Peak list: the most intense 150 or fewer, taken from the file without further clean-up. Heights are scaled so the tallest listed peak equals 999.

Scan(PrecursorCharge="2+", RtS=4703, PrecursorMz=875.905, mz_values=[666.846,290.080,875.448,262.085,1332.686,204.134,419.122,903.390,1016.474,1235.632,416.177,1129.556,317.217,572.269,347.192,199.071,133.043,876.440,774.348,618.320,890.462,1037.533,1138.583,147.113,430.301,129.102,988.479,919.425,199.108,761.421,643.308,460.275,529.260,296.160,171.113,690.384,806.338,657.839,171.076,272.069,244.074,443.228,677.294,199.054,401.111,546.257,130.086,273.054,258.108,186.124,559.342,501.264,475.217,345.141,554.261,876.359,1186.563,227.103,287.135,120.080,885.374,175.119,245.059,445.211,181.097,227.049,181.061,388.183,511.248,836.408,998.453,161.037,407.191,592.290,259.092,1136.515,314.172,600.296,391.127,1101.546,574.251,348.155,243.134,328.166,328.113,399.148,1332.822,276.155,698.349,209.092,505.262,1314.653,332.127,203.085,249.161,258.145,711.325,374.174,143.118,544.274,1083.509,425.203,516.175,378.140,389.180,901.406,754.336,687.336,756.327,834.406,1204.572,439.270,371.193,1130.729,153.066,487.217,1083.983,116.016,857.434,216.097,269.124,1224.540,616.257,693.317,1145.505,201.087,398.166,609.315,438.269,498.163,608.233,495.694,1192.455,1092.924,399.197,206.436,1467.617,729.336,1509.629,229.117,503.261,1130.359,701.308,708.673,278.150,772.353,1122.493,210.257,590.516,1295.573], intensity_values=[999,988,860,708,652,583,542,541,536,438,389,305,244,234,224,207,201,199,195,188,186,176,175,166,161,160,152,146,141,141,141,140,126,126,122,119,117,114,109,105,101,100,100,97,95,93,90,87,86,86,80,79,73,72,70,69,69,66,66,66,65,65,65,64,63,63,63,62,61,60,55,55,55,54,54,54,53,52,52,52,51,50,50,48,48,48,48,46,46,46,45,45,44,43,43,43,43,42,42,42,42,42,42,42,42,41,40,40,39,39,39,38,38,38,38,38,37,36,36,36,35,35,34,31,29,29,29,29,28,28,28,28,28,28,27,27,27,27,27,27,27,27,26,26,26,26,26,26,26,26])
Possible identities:
* C[Carbamidomethyl]EEPPTFEAMELIGK (prob. 0.99)
PTMs: carbamidomethylation on C1 | Cleavages seen: 13 of 14 | Observed mass: 1749.795 Da | Order not fixed by the main ion series: C1-E2
What each peak is:
mz,ion
147.113,y1
204.134,y2
317.217,y3
430.301,y4
559.342,y5
690.384,y6
761.421,y7
890.462,y8
1037.533,y9
1138.583,y10
1235.632,y11
618.320,y11 2+
1332.686,y12
666.846,y12 2+
290.080,b2
419.122,b3
516.175,b4
1192.455,b10
129.102,y1-H2O
130.086,y1-NH3
186.124,y2-H2O
609.315,y11-H2O 2+
657.839,y12-H2O 2+
272.069,b2-H2O
401.111,b3-H2O
498.163,b4-H2O
133.043,a1
262.085,a2
391.127,a3
143.118,int. IG-CO
171.113,int. IG
181.097,int. PT-H2O
199.108,int. PT
201.087,int. EA
203.085,int. AM
209.092,int. EP-H2O
227.103,int. EP
243.134,int. EL
259.092,int. EE
278.150,int. PPT-H2O
296.160,int. PPT
332.127,int. EAM
348.155,int. FEA
374.174,int. MEL
425.203,int. EPPT
443.228,int. PPTF
445.211,int. AMEL
475.217,int. PTFE
546.257,int. PTFEA
572.269,int. PPTFE
643.308,int. PPTFEA
677.294,int. PTFEAM
120.080,immonium F

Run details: The sample was sourced from Homo sapiens. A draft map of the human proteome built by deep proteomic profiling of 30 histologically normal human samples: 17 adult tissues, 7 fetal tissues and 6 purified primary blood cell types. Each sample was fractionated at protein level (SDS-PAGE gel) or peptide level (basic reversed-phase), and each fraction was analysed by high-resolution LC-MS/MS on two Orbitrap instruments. Experimental condition: clinical group: histologically normal; time: adult; material: retina; extract: basic reversed-phase peptide fractionation; method: basic reversed-phase fractionation, LTQ Orbitrap Elite; fraction: 08. Spectra were acquired by HCD fragmentation.